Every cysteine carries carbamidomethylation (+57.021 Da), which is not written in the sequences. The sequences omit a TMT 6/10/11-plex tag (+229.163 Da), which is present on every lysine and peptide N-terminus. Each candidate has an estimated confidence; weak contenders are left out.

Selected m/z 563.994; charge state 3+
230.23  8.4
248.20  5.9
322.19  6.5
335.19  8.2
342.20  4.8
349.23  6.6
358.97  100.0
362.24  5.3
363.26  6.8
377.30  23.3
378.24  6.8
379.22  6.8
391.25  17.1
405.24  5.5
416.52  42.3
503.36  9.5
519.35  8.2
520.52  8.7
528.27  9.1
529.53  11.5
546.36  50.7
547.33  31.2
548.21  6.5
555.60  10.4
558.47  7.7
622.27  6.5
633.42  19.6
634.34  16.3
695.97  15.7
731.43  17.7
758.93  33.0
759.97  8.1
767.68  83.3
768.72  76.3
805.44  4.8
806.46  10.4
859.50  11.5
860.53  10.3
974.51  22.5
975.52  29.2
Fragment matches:
y4²⁺	358.97
y5²⁺	416.52
b3	519.35
y7-H2O²⁺	520.52
y7²⁺	529.53
y9²⁺	622.27
b4	633.42
b10²⁺	758.93
b6	859.50
b7	974.51
Candidate: AFANPEDALKR [fairly high]
Theoretical neutral mass: 1688.9615 Da
Cleavages seen: 6 of 10
Measured neutral mass: 1688.960 Da

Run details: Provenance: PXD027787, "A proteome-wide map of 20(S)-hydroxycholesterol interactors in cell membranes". This sample is of Mus musculus origin. Sample conditions: strain: NIH3T3; material: cell lysate; extract: biotinylated 20(S)-hydroxycholesterol probe pulldown; method: TMT6plex labelling, real-time search. The digestion used trypsin. Peptide fragmentation: CID. Low-resolution MS/MS; allow 0.5 m/z on fragment masses.